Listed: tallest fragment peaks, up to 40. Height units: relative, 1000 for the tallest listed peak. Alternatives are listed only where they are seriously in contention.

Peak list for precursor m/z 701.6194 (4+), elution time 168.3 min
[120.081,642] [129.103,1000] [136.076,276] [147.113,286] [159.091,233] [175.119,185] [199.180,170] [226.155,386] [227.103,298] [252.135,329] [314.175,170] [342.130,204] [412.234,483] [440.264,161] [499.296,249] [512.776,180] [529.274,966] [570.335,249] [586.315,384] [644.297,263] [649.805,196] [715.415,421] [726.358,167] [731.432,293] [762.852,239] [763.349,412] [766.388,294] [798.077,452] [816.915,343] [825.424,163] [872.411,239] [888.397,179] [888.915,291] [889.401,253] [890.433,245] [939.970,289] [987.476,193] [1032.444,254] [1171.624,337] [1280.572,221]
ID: PKWPPEDEISKPEVPEDVDLDLKK
Reliability: 90%
Modifications: none
Precursor mass error: +5.6 ppm
From protein: LIM domain and actin-binding protein 1 (LIMA1, Q9UHB6)
Position in protein: 554-577
Organism: Homo sapiens
Residues whose order the peaks leave open: P1-K2, P4-V14, P15-D17, D19-K23
Peak labels:
129.103  y1-18
147.113  y1
159.091  imm(W)
226.155  b2
342.130  internal PED
412.234  b3
529.274  y9-17^2
586.315  y10^2
731.432  y6
798.077  y21^3
816.915  b14^2
987.476  b17^2
1171.624  y10

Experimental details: Origin (species): Homo sapiens. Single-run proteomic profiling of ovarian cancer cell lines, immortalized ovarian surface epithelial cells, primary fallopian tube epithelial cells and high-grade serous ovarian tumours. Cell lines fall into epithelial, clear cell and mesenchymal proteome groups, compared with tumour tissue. Recorded for this sample: material: cell line; strain: IOSE7576. Protease used: trypsin. The fragments were produced by HCD.